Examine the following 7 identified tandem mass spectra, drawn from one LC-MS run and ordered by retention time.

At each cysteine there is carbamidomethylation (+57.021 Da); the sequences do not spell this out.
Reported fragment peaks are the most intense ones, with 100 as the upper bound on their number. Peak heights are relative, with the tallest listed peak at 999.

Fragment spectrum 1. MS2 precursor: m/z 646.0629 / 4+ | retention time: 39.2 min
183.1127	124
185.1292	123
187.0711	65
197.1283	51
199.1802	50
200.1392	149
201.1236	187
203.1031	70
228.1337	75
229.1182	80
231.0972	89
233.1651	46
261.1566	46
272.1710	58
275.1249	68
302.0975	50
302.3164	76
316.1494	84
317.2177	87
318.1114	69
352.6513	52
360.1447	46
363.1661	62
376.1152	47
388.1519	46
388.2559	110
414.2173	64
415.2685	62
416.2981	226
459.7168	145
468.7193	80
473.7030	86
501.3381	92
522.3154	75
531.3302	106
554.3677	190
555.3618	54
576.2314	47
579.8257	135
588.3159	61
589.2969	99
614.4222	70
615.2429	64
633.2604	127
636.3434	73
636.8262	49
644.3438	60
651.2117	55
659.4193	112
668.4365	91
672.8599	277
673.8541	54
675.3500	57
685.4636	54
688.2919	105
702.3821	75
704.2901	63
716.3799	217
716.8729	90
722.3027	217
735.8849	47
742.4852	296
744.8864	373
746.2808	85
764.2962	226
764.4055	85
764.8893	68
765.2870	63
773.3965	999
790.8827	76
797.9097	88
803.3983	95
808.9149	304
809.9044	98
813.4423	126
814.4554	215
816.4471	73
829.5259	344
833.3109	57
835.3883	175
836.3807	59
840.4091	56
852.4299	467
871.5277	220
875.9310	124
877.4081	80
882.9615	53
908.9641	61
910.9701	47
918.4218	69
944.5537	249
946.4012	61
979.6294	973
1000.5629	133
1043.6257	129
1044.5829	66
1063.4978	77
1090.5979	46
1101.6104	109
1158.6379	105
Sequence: LSDMEGMLSAGGSGEDVDGLKDKIR isolated at M+1 (high, 99%)
PTMs: none
Marked peaks:
183.1127  b2-H2O
187.0711  EG internal
200.1392  y3-NH3++
201.1236  b2
302.0975  GED internal
316.1494  b3
318.1114  MEG internal
376.1152  DME internal
415.2685  y7++
416.2981  y3
522.3154  y9++
531.3302  y4
576.2314  b5
579.8257  y10++
615.2429  b6-H2O
633.2604  b6
644.3438  y11++
659.4193  y5
672.8599  y12++
716.3799  y13++
735.8849  y14-H2O++
744.8864  y14++
746.2808  b7-H2O
764.2962  b7
764.8893  y15-NH3++
773.3965  y15++
808.9149  y16++
829.5259  y7
852.4299  y17++
908.9641  y18++
944.5537  y8
946.4012  b9-H2O
1043.6257  y9
1158.6379  y10

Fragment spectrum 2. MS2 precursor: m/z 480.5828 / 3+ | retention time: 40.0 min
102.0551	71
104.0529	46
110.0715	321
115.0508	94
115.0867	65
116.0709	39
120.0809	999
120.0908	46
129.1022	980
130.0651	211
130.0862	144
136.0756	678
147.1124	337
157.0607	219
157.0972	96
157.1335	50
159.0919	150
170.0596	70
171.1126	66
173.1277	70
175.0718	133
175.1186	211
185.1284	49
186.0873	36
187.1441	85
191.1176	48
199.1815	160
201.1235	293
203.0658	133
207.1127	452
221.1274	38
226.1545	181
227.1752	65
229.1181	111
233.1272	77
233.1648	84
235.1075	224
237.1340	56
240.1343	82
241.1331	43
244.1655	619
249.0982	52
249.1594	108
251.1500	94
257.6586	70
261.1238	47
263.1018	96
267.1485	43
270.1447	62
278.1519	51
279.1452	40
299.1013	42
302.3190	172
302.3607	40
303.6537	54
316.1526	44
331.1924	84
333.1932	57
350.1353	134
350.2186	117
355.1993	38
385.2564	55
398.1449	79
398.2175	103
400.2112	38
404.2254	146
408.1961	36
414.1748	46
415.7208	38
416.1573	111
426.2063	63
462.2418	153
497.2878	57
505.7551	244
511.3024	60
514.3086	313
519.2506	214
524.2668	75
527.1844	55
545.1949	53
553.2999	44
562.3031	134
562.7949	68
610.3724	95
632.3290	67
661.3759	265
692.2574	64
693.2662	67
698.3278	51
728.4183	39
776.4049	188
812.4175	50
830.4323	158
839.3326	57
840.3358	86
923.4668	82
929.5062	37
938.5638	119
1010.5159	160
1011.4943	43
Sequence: SDILSFDFPNKR isolated at M+1 (high, 99%)
PTMs: none
Marked peaks:
120.0809  Imm-F
175.0718  a2
175.1186  y1
203.0658  b2
257.6586  y4++
316.1526  b3
331.1924  y5++
350.1353  SFD internal
462.2418  y7++
497.2878  y4-NH3
505.7551  y8++
514.3086  y4
562.3031  y9++
661.3759  y5
776.4049  y6
923.4668  y7

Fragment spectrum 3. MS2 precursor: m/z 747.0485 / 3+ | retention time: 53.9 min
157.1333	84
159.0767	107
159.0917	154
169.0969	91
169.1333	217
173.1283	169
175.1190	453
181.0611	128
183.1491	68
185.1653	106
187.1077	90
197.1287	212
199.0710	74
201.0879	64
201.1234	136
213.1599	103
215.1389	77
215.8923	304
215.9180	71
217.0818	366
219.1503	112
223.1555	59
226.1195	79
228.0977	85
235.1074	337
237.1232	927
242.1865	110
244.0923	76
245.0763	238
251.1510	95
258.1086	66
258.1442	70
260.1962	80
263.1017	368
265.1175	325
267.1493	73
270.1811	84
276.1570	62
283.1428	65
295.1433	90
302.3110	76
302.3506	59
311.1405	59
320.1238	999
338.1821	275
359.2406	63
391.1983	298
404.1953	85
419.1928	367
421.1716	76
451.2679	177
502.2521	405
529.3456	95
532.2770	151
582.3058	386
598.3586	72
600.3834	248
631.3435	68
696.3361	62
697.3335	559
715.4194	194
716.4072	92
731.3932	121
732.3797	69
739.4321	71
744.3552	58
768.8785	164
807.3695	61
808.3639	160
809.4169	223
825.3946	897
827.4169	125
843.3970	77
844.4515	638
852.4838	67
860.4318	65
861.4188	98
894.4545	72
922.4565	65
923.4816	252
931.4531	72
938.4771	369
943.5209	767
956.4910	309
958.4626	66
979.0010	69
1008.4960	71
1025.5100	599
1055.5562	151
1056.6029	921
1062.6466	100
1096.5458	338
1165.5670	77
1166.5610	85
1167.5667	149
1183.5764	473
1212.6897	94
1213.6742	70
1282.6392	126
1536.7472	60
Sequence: LKQEYFFVSASLQDMIYR isolated at M+1 (high, 99%)
PTMs: none
Marked peaks:
175.1190  y1
242.1865  b2
258.1442  VSA internal
283.1428  y4-NH3++
338.1821  y2
404.1953  y6-H2O++
421.1716  QEY internal
451.2679  y3
582.3058  y4
697.3335  y5
808.3639  y6-NH3
809.4169  b6
825.3946  y6
861.4188  y14-H2O++
938.4771  y7
956.4910  b7
1025.5100  y8
1055.5562  b8
1096.5458  y9
1165.5670  y10-H2O
1166.5610  y10-NH3
1167.5667  y10-NH3 M+1
1183.5764  y10
1282.6392  y11

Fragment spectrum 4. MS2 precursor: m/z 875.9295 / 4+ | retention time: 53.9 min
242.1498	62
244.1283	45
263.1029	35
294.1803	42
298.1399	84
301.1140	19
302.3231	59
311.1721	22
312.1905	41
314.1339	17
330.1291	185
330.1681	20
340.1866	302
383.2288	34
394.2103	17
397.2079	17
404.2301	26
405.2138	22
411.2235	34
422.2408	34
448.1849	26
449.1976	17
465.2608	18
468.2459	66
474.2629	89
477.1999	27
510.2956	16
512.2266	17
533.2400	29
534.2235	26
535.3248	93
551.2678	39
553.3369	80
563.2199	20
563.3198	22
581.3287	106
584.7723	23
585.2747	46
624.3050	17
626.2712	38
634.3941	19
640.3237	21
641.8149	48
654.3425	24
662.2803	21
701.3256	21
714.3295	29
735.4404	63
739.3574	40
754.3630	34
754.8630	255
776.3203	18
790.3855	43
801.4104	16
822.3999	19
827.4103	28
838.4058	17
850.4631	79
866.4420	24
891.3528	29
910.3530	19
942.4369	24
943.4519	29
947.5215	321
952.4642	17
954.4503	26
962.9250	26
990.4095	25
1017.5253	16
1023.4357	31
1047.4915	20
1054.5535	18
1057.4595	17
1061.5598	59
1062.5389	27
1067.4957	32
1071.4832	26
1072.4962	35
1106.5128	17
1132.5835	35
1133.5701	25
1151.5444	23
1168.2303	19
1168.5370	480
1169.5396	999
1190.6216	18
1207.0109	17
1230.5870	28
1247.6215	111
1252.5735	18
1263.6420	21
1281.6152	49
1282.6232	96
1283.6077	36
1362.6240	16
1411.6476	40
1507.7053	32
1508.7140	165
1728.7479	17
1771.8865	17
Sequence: DVDFGQDGGVLNGSMHVPVNTIDANPDTVLQFK isolated at M+1 (fairly high, 85%); DVDFGQDGGVLN[Deamidated]GSMHVPVNTIDANPDTVLQFK (very low, 10%)
Deamidation and a 13C precursor both add about 1 Da.
PTMs: none
Marked peaks for the first candidate:
294.1803  y2
301.1140  GQD internal
311.1721  PVN internal
314.1339  PDT internal
330.1291  b3
330.1681  TID internal
404.2301  y3-H2O
405.2138  y3-NH3
422.2408  y3
448.1849  DFGQ internal
465.2608  y8-H2O++
474.2629  y8++
477.1999  b4
534.2235  b5
535.3248  y4
624.3050  y11++
634.3941  y5
654.3425  PDTVLQ internal
662.2803  b6
735.4404  y6
850.4631  y7
891.3528  b9
947.5215  y8
954.4503  b19-NH3++
990.4095  b10
1061.5598  y9
1132.5835  y10
1133.5701  y21-NH3++
1230.5870  y11-NH3
1247.6215  y11
1728.7479  b17

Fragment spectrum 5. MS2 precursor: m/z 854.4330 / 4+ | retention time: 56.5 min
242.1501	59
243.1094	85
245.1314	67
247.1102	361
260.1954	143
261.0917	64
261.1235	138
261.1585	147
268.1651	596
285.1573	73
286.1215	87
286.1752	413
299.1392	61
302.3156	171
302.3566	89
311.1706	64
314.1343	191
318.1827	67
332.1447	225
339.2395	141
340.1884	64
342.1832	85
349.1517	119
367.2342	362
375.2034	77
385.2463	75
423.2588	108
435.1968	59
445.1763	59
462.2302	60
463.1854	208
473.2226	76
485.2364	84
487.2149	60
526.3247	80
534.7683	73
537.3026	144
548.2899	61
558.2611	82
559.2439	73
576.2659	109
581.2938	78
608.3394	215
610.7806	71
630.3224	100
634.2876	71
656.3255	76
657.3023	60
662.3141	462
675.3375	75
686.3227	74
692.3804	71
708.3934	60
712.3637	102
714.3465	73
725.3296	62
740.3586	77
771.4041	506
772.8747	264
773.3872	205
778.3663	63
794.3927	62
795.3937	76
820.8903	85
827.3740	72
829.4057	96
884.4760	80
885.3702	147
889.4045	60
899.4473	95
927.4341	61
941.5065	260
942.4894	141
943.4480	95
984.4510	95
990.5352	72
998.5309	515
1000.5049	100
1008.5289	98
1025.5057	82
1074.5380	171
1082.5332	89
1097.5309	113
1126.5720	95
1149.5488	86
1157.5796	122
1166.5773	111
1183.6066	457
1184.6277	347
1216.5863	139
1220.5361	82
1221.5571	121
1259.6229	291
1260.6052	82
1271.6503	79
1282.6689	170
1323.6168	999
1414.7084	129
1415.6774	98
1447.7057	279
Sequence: TTEMIVGVNRDPTWGPMIMVGQGGIYANYIK isolated at M+3 (high, 99%)
PTMs: none
Marked peaks:
243.1094  GQG internal
260.1954  y2
285.1573  VGQ internal
286.1215  GPM internal
314.1343  b3-H2O
332.1447  b3
342.1832  PMI internal
349.1517  YAN internal
423.2588  y3
445.1763  b4-H2O
462.2302  IYAN internal
463.1854  b4
473.2226  PMIM internal
537.3026  y4
558.2611  b5-H2O
576.2659  b5
608.3394  y5
675.3375  b6
714.3465  b7-H2O
771.4041  y6
820.8903  b15-NH3++
829.4057  b15++
884.4760  y7
941.5065  y8
943.4480  b17++
998.5309  y9
1126.5720  y10
1166.5773  y11-NH3
1183.6066  y11
1216.5863  b11
1282.6689  y12
1414.7084  b13

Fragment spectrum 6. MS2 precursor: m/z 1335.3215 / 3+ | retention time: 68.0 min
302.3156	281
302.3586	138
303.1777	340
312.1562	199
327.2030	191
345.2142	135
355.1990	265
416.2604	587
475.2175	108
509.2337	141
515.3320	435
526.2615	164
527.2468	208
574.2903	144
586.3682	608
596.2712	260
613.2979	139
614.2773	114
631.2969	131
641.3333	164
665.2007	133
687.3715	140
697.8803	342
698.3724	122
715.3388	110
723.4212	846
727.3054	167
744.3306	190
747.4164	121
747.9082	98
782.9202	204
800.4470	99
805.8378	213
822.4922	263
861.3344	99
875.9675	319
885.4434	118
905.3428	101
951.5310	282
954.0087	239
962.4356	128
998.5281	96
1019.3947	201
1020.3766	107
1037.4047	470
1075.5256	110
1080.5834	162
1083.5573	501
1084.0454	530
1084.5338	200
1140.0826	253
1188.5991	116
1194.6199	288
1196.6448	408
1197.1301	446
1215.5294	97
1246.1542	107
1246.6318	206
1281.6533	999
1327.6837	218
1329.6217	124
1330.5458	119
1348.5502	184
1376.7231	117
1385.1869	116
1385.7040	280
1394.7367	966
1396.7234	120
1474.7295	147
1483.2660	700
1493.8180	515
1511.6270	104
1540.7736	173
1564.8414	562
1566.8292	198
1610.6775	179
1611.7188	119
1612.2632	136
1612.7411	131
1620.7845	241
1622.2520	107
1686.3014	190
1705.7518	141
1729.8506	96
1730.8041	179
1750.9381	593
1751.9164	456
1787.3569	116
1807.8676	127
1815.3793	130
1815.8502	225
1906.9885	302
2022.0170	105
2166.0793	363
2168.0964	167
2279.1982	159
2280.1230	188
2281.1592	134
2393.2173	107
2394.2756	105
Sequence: TGTIGNSMCDPVDYVILGSDGVWAVLSNEEVHAVIQR isolated at M+2 (high, 99%)
PTMs: only the fixed ones
Marked peaks:
303.1777  y2
312.1562  DPV internal
355.1990  b4-H2O
416.2604  y3
475.2175  PVDY internal
515.3320  y4
526.2615  b6-H2O
527.2468  b6-NH3
574.2903  PVDYV internal
586.3682  y5
613.2979  b7-H2O
614.2773  b7-NH3
631.2969  b7
641.3333  y11++
687.3715  PVDYVI internal
697.8803  y12++
723.4212  y6
744.3306  b8-H2O
747.4164  y13++
782.9202  y14++
822.4922  y7
875.9675  y15++
905.3428  b9-NH3
951.5310  y8
954.0087  y17++
1019.3947  b10-H2O
1020.3766  b10-NH3
1037.4047  b10
1080.5834  y9
1083.5573  y20++
1140.0826  y21++
1194.6199  y10
1196.6448  y22++
1215.5294  b12-H2O
1246.1542  y23++
1281.6533  y11
1327.6837  y24++
1330.5458  b13-H2O
1348.5502  b13
1376.7231  y12-H2O
1385.1869  y25++
1394.7367  y12
1483.2660  y27++
1493.8180  y13
1511.6270  b14
1540.7736  y28++
1564.8414  y14
1610.6775  b15
1612.2632  y29-NH3++
1620.7845  y29++
1686.3014  y30++
1705.7518  b16-H2O
1729.8506  y31++
1750.9381  y15
1815.3793  y33++
1906.9885  y17
2022.0170  y18
2166.0793  y20
2279.1982  y21

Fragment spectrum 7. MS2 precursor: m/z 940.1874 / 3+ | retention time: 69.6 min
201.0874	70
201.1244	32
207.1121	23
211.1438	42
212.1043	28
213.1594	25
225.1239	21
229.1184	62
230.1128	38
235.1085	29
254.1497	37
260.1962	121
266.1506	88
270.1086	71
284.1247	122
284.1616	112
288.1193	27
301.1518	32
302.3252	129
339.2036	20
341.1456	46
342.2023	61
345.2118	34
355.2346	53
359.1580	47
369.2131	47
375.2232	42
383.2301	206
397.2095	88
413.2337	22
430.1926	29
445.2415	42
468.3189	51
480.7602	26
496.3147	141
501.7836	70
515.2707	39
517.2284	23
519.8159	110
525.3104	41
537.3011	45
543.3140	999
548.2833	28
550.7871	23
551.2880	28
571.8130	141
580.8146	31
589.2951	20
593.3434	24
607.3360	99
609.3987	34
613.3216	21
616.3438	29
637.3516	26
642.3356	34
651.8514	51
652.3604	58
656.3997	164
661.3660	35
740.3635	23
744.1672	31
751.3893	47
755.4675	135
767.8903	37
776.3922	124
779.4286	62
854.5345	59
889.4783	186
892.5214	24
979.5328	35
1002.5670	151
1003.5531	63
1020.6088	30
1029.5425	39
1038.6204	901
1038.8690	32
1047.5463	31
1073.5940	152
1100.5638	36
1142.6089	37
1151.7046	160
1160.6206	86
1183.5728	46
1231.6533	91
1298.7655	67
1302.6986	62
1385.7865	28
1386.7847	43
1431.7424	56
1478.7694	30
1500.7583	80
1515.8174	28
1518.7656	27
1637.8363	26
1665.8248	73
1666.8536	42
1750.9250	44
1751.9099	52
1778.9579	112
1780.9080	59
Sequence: YREVIDILASAAESFLPSVVIPADLK isolated at M+2 (high, 99%)
PTMs: none
Marked peaks:
201.0874  AE internal
201.1244  EV-CO internal
207.1121  SF-CO internal
211.1438  LP internal
212.1043  ASA-H2O internal
213.1594  VI internal
229.1184  EV internal
230.1128  ASA internal
235.1085  SF internal
260.1962  y2
266.1506  PSV-H2O internal
270.1086  AES-H2O internal
284.1247  PAD internal
284.1616  PSV internal
288.1193  AES internal
301.1518  ASAA internal
342.2023  EVI internal
359.1580  SAAE internal
375.2232  y3
383.2301  PSVV internal
397.2095  IPAD internal
445.2415  b7++
496.3147  PSVVI internal
501.7836  b8++
519.8159  y10++
525.3104  y5-H2O
537.3011  b9++
543.3140  y5
548.2833  b4
571.8130  b10-H2O++
580.8146  b10++
607.3360  b11-H2O++
616.3438  b11++
651.8514  b12++
656.3997  y6
661.3660  b5
751.3893  b14-NH3++
755.4675  y7
776.3922  b6
854.5345  y8
889.4783  b7
1002.5670  b8
1020.6088  y10-H2O
1038.6204  y10
1073.5940  b9
1142.6089  b10-H2O
1151.7046  y11
1160.6206  b10
1231.6533  b11
1298.7655  y12
1302.6986  b12
1385.7865  y13
1386.7847  y13 M+1
1431.7424  b13
1500.7583  b14-H2O
1518.7656  b14
1665.8248  b15
1750.9250  a16
1778.9579  b16

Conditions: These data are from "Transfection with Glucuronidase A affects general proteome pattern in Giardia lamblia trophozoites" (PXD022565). The sample was obtained from Giardia duodenalis assemblage B. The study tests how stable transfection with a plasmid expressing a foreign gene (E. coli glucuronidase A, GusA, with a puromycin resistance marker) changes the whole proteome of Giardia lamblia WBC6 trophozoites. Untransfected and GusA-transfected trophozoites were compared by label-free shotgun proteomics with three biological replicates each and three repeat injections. Recorded for this sample: strain: WBC6; material: trophozoites; genotype: wild type (untransfected); medium: modified TYI-S-33. The peptides come from proteins digested with trypsin. Mass spectrometer: Q Exactive HF. Fragmentation method: HCD.